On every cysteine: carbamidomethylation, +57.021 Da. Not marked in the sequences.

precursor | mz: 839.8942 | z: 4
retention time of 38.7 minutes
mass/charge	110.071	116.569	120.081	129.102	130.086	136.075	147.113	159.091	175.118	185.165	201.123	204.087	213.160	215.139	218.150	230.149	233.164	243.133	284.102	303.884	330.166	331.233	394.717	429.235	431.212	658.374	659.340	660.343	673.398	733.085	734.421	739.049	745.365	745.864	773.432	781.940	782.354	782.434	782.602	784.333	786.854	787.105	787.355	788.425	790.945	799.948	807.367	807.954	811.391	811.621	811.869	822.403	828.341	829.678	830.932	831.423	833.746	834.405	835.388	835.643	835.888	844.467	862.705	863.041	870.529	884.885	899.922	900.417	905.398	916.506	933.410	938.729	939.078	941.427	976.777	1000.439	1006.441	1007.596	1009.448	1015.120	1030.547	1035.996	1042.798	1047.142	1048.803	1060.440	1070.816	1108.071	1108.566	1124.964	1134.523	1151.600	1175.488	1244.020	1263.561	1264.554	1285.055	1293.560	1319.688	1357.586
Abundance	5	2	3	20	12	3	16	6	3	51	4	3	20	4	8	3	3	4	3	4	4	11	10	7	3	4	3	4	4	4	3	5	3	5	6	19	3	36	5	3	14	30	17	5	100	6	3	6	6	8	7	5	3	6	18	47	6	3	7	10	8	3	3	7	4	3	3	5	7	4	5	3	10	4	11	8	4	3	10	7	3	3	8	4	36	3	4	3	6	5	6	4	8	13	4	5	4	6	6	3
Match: no peptide assigned
Neutral mass: 3355.548 Da

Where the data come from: The biological source of the sample is Homo sapiens. Recorded for this sample: material: right atrium biopsy; clinical group: mitral valve regurgitation; fraction: 6. The sample was digested using trypsin. Instrument = Q Exactive; fragmentation = HCD.